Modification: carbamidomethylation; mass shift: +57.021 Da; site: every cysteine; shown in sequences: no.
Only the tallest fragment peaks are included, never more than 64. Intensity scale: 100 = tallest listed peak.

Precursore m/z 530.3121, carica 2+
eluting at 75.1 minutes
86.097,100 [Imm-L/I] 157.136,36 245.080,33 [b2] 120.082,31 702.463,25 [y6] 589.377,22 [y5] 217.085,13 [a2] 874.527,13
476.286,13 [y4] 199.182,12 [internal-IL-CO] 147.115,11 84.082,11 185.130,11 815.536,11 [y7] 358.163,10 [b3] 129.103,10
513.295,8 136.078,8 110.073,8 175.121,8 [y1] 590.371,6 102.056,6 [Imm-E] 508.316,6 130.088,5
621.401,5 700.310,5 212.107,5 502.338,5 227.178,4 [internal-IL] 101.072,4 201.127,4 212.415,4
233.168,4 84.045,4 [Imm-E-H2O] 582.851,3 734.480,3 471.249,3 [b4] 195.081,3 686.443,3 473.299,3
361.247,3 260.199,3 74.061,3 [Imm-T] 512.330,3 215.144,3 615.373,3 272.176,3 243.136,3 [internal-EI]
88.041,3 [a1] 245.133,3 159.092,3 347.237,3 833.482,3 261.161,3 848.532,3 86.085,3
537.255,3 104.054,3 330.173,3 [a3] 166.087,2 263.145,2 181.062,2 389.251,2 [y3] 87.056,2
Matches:
#1 DEILLSLTR (high, 99%)
Modified residues: none
Chemical formula: C46H82N12O16
Calculated monoisotopic mass: 1058.5972 Da
Mass error: +11.8 ppm
Bonds covered: 6 of 8
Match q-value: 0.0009
From protein: Protein O-glucosyltransferase 3 (POGLUT3, Q7Z4H8)
Protein's organism: Homo sapiens
Observed mass: 1058.610 Da
Residues whose order the peaks leave open: D1-E2, L7-T8

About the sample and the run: The sample was sourced from Homo sapiens. The digest was prepared with trypsin. MS/MS on Q Exactive, fragmentation by HCD.